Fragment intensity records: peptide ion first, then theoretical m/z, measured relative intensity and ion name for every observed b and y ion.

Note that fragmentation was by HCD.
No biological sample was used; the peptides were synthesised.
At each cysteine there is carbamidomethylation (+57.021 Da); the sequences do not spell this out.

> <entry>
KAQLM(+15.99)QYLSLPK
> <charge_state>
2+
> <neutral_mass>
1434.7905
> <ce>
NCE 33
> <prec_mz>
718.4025
"m/e","I","label"
"147.113","10","y1"
"200.139","3","b2"
"244.166","100","y2"
"328.198","5","b3"
"357.250","7","y3"
"358.692","1","b6^2"
"440.223","3","b7^2"
"441.282","5","b4"
"444.282","8","y4"
"496.765","1","b8^2"
"498.265","1","y8^2"
"540.281","3","b9^2"
"554.807","1","y9^2"
"557.366","3","y5"
"588.317","3","b5"
"596.823","1","b10^2"
"618.836","1","y10^2"
"645.350","1","b11^2"
"654.355","1","y11^2"
"716.376","5","b6"
"720.429","4","y6"
"848.488","4","y7"
"879.439","5","b7"
"992.523","4","b8"
"995.523","4","y8"
"1079.555","8","b9"
"1108.607","4","y9"
"1192.639","11","b10"
"1236.666","2","y10"
"1289.692","1","b11"
"1307.703","3","y11"
END

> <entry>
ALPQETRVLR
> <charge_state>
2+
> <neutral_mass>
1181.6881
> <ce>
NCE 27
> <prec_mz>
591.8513
"m/e","I","label"
"175.119","29","y1"
"185.128","7","b2"
"288.203","2","y2"
"322.714","9","y5^2"
"387.271","2","y3"
"499.791","100","y8^2"
"539.282","3","b5"
"556.333","4","y9^2"
"644.420","6","y5"
"773.463","1","y6"
"796.431","2","b7"
"895.500","2","b8"
"901.521","1","y7"
"998.574","6","y8"
"1008.584","19","b9"
END

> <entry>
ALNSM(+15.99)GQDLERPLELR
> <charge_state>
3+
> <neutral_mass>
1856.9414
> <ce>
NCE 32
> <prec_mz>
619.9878
"m/e","I","label"
"175.119","13","y1"
"185.128","44","b2"
"288.203","44","y2"
"299.171","9","b3"
"314.195","1","y5^2"
"386.203","3","b4"
"392.245","8","y6^2"
"417.246","1","y3"
"456.767","5","y7^2"
"513.309","37","y8^2"
"530.330","1","y4"
"533.239","1","b5"
"570.822","17","y9^2"
"627.382","14","y5"
"634.852","11","y10^2"
"663.362","100","y11^2"
"736.880","33","y12^2"
"780.396","60","y13^2"
"785.880","13","b14^2"
"833.346","1","b8"
"837.417","86","y14^2"
"893.959","1","y15^2"
END